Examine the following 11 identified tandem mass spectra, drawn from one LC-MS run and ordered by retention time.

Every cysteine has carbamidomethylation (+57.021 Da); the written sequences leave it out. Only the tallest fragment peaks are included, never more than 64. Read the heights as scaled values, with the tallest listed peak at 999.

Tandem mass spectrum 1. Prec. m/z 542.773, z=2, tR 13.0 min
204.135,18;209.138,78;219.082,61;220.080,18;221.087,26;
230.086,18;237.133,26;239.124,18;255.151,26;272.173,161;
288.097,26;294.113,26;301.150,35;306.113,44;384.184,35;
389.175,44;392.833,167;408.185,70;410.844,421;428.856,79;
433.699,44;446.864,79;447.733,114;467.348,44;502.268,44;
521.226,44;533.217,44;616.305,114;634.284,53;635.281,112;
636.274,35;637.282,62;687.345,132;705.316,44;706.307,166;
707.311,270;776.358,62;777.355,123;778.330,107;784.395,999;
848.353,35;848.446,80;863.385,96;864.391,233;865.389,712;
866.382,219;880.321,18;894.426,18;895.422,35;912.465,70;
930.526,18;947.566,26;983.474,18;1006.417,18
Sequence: TAQPANTEPR
Confidence: secure
Could also be: nothing close
Modified residues: none | Calculated mass: 1083.5309 Da
Peak labels: y2 = 272.173, y4 = 502.268, y5 = 616.305, y6 = 687.345, y7 = 784.395, y8 = 912.465, y9 = 983.474, b3 = 301.150, y3-NH3 = 384.184, y8-H2O = 894.426, y8-NH3 = 895.422, y8-H2O++ = 447.733

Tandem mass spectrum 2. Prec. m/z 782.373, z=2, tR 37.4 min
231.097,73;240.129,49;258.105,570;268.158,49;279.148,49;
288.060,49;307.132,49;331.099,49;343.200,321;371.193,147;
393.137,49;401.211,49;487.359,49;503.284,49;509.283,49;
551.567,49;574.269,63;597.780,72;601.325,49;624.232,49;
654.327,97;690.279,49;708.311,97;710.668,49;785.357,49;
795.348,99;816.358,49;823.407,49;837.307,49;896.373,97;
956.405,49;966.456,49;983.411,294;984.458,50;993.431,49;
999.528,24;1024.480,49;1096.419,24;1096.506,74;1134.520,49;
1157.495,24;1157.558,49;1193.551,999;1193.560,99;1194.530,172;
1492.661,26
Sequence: AEGLPLSTSSNEACK
Confidence: probable
Could also be: nothing close
Modified residues: only the fixed ones | Calculated mass: 1562.7246 Da
Peak labels: y6 = 708.311, y8 = 896.373, y9 = 983.411, y10 = 1096.506, y11 = 1193.551, b3 = 258.105, b4 = 371.193, y6-H2O = 690.279, a4 = 343.200

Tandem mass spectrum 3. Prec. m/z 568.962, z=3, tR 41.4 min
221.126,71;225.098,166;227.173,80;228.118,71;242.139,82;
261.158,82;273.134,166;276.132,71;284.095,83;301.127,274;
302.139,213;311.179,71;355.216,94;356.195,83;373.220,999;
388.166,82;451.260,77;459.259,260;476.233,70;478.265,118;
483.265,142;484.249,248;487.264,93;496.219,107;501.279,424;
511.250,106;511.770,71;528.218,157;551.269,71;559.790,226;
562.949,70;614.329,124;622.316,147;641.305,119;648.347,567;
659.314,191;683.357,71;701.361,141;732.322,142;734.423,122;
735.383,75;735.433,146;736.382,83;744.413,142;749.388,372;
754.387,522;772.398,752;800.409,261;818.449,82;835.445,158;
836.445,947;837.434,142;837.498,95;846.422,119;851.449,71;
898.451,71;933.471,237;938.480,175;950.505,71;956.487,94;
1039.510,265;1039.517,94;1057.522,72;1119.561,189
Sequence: LISHYSAPSTFQPTR
Confidence: secure
Could also be: nothing close
Modified residues: none | Calculated mass: 1703.8631 Da
Peak labels: y3 = 373.220, y4 = 501.279, y5 = 648.347, y6 = 749.388, y8 = 933.471, b2 = 227.173, b4 = 451.260, b5 = 614.329, b6 = 701.361, b7 = 772.398, b9 = 956.487, b10 = 1057.522, y3-NH3 = 356.195, y4-H2O = 483.265, y4-NH3 = 484.249, y4-H2O++ = 242.139, b6-H2O = 683.357, b7-H2O = 754.387, b8-H2O = 851.449, b9-H2O = 938.480, b10-H2O = 1039.517, parent-H2O+++ = 562.949, internal SH = 225.098, internal HY-CO = 273.134, internal FQ = 276.132, internal HY = 301.127

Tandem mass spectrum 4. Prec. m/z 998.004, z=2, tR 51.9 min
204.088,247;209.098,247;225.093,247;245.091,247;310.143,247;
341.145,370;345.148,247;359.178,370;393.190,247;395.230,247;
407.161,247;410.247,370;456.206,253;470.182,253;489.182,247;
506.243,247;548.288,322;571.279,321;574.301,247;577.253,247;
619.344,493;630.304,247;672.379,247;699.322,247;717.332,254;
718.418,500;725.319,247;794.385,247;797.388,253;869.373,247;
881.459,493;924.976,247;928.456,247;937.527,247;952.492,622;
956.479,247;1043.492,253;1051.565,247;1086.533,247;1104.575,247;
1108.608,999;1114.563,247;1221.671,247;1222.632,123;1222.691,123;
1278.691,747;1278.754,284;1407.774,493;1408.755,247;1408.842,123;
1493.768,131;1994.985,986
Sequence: DKDQTEGLGVAYVSNSIAK
Confidence: secure
Could also be: nothing close
Modified residues: none | Calculated mass: 1993.9956 Da
Peak labels: y6 = 619.344, y7 = 718.418, y8 = 881.459, y9 = 952.492, y10 = 1051.565, y11 = 1108.608, y12 = 1221.671, y13 = 1278.691, y14 = 1407.774, b10 = 1043.492, b3-H2O = 341.145, b4-NH3 = 470.182, b12-H2O++ = 630.304, parent = 1994.985

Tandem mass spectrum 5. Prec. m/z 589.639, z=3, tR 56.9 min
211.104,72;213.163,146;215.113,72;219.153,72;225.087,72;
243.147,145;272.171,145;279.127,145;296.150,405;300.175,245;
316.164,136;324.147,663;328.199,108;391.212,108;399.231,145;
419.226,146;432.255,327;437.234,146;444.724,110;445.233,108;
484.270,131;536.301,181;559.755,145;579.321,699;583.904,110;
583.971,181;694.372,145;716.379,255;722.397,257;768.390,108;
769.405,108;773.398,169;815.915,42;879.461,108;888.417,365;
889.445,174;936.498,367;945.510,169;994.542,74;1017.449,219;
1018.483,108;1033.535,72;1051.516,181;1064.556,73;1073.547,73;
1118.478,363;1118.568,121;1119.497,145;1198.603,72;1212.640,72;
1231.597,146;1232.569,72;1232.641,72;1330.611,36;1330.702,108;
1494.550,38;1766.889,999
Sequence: HWLVITEDGHFVTGR
Confidence: secure
Could also be: nothing close
Modified residues: none | Calculated mass: 1765.8900 Da
Peak labels: y4 = 432.255, y5 = 579.321, y6 = 716.379, y7 = 773.398, y8 = 888.417, y8++ = 444.724, y10++ = 559.755, y11 = 1231.597, y13++ = 722.397, b2 = 324.147, b3 = 437.234, b4 = 536.301, b7 = 879.461, b9 = 1051.516, b13++ = 768.390, y2-NH3 = 215.113, y3-NH3 = 316.164, b3-H2O = 419.226, a2 = 296.150, parent-NH3+++ = 583.971, parent = 1766.889

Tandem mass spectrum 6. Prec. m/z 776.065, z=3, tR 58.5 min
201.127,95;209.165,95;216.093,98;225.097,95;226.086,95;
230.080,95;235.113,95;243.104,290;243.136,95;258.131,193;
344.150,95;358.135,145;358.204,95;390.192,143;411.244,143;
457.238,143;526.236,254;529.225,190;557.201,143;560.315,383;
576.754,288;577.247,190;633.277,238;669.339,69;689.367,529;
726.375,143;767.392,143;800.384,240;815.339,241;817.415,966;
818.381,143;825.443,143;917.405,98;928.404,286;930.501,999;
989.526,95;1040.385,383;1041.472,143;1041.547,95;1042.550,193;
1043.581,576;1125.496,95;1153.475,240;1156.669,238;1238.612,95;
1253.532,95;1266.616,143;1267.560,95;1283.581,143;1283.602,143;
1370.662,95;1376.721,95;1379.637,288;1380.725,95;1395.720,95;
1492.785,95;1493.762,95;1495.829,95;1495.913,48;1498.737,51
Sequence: QNPYSSHENLLLLQETNAVR
Confidence: probable
Could also be: nothing close
Modified residues: none | Calculated mass: 2325.1713 Da
Peak labels: y5 = 560.315, y6 = 689.367, y7 = 817.415, y8 = 930.501, y9 = 1043.581, y10 = 1156.669, y14++ = 825.443, y18++ = 1042.550, b9++ = 529.225, b11 = 1283.602, y7-NH3 = 800.384, y8-NH3++ = 457.238, y13-NH3 = 1495.829, b2-H2O = 225.097, b2-NH3 = 226.086, b10-NH3 = 1153.475, b10-H2O++ = 576.754, b10-NH3++ = 577.247, b12-NH3 = 1379.637

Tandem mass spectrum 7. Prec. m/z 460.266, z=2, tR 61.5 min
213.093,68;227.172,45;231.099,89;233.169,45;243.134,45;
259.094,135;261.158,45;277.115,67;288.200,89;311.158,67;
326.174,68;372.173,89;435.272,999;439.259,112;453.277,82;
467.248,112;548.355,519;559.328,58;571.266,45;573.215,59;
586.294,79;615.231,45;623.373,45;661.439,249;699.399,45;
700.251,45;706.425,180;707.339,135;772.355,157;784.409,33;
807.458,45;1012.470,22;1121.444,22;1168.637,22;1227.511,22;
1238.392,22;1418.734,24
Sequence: EELIFLR
Confidence: probable
Could also be: EEIIFLR - outside chance
Modified residues: none | Calculated mass: 918.5175 Da
Peak labels, taking the likeliest candidate: y2 = 288.200, y3 = 435.272, y4 = 548.355, y5 = 661.439, b2 = 259.094, b3 = 372.173, b4-H2O = 467.248, a2 = 231.099, internal EL = 243.134, internal IF = 261.158

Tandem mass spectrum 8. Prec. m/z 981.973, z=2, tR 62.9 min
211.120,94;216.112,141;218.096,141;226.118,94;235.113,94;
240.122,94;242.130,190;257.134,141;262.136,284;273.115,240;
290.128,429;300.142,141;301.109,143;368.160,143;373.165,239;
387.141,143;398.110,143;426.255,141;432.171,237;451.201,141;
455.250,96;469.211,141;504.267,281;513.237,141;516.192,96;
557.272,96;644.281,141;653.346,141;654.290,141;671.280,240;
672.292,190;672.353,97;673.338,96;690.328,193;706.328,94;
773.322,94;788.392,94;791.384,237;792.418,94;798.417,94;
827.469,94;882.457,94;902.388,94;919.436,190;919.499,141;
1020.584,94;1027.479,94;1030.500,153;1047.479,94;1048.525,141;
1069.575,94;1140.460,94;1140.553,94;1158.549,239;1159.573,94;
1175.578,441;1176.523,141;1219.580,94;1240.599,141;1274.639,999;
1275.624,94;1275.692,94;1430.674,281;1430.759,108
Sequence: WMNTGVVQQQTWLEDK
Confidence: probable
Could also be: nothing close
Modified residues: none | Calculated mass: 1961.9305 Da
Peak labels: y2 = 262.136, y4 = 504.267, y6 = 791.384, y7 = 919.436, y9 = 1175.578, y10 = 1274.639, b3 = 432.171, y3-H2O = 373.165, y8-NH3 = 1030.500, y9-NH3 = 1158.549, b4-NH3 = 516.192, b6-NH3 = 672.292, b9-NH3 = 1027.479, a2 = 290.128

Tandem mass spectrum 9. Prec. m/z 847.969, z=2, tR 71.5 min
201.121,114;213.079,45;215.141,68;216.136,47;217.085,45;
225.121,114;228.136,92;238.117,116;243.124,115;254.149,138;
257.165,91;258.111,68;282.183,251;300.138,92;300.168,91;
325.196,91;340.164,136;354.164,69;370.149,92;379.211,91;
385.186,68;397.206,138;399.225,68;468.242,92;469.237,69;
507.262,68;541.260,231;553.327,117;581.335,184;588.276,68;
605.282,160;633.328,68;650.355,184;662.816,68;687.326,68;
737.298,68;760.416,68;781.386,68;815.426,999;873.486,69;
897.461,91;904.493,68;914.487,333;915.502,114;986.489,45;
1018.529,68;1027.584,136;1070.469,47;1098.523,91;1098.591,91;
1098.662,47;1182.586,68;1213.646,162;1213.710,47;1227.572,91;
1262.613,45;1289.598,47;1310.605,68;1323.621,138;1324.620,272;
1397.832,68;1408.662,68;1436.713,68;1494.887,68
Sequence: SIPALDALVPINTDQK
Confidence: probable
Could also be: nothing close
Modified residues: none | Calculated mass: 1693.9251 Da
Peak labels: y5 = 605.282, y7 = 815.426, y8 = 914.487, y9 = 1027.584, y11 = 1213.646, b2 = 201.121, y8-NH3 = 897.461, b7-H2O = 650.355, internal IPA = 282.183, internal PALD = 397.206, internal DALV = 399.225, internal PALDA = 468.242, internal PINTD = 541.260

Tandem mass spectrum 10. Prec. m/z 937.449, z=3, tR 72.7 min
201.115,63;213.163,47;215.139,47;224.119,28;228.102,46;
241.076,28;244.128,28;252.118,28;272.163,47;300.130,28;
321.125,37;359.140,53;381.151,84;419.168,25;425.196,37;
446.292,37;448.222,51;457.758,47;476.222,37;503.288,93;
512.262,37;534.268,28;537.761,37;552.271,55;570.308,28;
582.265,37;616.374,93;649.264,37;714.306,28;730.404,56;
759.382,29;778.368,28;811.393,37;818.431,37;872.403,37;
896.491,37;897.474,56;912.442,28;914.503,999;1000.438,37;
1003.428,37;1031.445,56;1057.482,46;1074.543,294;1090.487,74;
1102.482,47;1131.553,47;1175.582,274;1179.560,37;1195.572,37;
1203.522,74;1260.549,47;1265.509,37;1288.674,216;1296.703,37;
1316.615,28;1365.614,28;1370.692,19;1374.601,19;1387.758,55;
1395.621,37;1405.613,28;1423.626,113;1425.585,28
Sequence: GTSFMWNEHLGYVLTCPSNLGTGLR
Confidence: probable
Could also be: nothing close
Modified residues: only the fixed ones | Calculated mass: 2809.3316 Da
Peak labels: y5 = 503.288, y6 = 616.374, y9 = 914.503, y9++ = 457.758, y10 = 1074.543, y10++ = 537.761, y11 = 1175.582, y12 = 1288.674, y13 = 1387.758, b10 = 1203.522, b11 = 1260.549, b12 = 1423.626, y9-H2O = 896.491, y9-NH3 = 897.474, y13-NH3 = 1370.692, b3-H2O = 228.102, b12-H2O = 1405.613, a12 = 1395.621, internal LT = 215.139, internal TCP = 359.140, internal NEH = 381.151

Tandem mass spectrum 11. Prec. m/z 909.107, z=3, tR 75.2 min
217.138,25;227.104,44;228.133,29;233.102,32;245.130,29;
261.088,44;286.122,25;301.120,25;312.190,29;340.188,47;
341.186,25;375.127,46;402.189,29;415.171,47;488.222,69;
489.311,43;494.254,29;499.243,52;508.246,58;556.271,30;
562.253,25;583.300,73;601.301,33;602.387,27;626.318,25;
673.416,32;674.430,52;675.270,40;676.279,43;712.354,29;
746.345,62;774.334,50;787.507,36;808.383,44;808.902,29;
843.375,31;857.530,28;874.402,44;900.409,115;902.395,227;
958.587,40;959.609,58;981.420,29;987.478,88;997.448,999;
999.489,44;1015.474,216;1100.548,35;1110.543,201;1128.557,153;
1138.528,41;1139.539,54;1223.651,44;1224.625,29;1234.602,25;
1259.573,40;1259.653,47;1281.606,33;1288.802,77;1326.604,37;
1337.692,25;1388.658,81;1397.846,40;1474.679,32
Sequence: SDRDSNVQILMENIIPGMEFNFR
Confidence: secure
Could also be: nothing close
Modified residues: none | Calculated mass: 2724.3000 Da
Peak labels: y4 = 583.300, y5 = 712.354, y6 = 843.375, y7 = 900.409, y8 = 997.448, y9 = 1110.543, y11 = 1337.692, b6 = 675.270, b7 = 774.334, b8 = 902.395, b9 = 1015.474, b9++ = 508.246, b10 = 1128.557, b12 = 1388.658, b14++ = 808.383, b9-H2O++ = 499.243, b10-NH3++ = 556.271, a7 = 746.345, a8 = 874.402, internal LM-CO = 217.138, internal VQ = 228.133, internal LM = 245.130, internal PGM = 286.122, internal PGMEFN = 676.279

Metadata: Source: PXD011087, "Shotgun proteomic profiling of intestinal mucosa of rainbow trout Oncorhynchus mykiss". Source species: Oncorhynchus mykiss. Cleaved with trypsin. The instrument was TripleTOF 5600.